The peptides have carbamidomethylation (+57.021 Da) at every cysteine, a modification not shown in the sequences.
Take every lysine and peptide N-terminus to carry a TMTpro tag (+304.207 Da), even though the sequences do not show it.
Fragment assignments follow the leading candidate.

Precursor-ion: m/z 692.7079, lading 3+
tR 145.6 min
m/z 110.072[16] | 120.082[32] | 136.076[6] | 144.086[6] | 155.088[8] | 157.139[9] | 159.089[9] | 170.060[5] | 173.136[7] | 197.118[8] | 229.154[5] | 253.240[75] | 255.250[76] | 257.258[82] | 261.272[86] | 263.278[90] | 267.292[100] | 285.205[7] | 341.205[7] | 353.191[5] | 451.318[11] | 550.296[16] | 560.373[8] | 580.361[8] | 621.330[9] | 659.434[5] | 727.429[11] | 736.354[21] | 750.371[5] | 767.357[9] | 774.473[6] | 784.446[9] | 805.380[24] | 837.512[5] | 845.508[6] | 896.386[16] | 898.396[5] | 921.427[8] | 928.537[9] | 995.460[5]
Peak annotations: [(451.318, "y1 +K"), (580.361, "y2 +E"), (727.429, "y3 +F"), (784.446, "y4 +G"), (550.296, "b3 +GGM"), (621.330, "b4 +A"), (736.354, "b5 +D"), (896.386, "b6 +C"), (995.460, "b7 +V"), (120.082, "imm. F")]
Rank 1: GGMADCVLALGFEK [firm, 99%]
Precursor error: -1.1 ppm
Share of listed intensity explained: 16%
Backbone bonds with an ion: 9 of 13
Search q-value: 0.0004
Protein's organism: Cricetulus griseus
Neutral mass: 2075.102 Da
Order not fixed by the main ion series: G1-M3, L8-L10

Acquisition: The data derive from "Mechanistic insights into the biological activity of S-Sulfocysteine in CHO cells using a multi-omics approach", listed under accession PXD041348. The sample is from Cricetulus griseus. The sample: run type: fraction series; strain: CHO-K1 GS; material: cells; extract: tryptic peptides, high pH reversed-phase fraction; fraction: fraction 3. Peptides were generated by digestion with trypsin. Recorded on timsTOF Pro.